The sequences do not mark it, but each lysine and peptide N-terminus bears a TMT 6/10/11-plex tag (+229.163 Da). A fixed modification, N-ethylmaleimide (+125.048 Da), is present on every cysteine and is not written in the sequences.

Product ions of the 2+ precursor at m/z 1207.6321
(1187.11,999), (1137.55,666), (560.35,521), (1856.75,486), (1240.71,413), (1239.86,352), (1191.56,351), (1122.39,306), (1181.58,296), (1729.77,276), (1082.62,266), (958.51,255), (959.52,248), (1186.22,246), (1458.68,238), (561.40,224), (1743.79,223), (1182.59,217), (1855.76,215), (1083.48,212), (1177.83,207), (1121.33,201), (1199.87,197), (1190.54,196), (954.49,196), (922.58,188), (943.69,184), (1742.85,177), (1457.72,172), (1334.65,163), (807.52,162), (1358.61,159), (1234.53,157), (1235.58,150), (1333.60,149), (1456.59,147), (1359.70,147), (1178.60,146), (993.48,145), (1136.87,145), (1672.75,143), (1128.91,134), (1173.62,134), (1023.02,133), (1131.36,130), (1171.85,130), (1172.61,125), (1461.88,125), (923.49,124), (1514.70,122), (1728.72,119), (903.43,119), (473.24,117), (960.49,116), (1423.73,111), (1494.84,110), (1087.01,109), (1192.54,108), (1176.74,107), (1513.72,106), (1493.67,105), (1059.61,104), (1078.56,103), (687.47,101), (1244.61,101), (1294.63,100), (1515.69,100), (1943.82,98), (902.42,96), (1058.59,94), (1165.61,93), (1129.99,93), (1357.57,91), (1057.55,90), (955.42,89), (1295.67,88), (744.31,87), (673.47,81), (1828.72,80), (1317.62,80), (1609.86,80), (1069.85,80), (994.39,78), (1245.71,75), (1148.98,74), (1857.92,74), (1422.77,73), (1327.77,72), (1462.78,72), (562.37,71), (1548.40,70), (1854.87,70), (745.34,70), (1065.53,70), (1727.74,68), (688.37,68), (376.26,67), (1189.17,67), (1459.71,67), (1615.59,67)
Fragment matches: 376.26 y1 | 473.24 b2 | 560.35 y3 | 561.40 y3 M+1 | 673.47 y4 | 687.47 b4 | 744.31 b5 | 807.52 y11^2+ | 902.42 b7 | 958.51 y6 | 1057.55 y7 | 1171.85 y8 | 1357.57 b10 | 1456.59 b11 | 1494.84 y10-H2O | 1513.72 b12 | 1514.70 b12 M+1 | 1727.74 y13 | 1854.87 b14
Candidate: NETLGGTCLNVGCIPSK
How sure: fairly confident
Formula: C98[13C]8H174N24[15N]2O33S2
Mass error: +4.5 ppm
Explained intensity: 16%
Cleavages seen: 12 of 16
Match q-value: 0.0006
Protein: Dihydrolipoyl dehydrogenase, mitochondrial (Dld, O08749)
Organism: Mus musculus
Order taken from the database: N1-E2, T3-L4, C8-L9, P15-S16

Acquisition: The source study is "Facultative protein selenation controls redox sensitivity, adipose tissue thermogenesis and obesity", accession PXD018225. Sample source (organism): Mus musculus. Digestion: trypsin. Measured on LTQ Orbitrap Velos (CID). Fragment masses are of low resolution, good to about 0.5 m/z.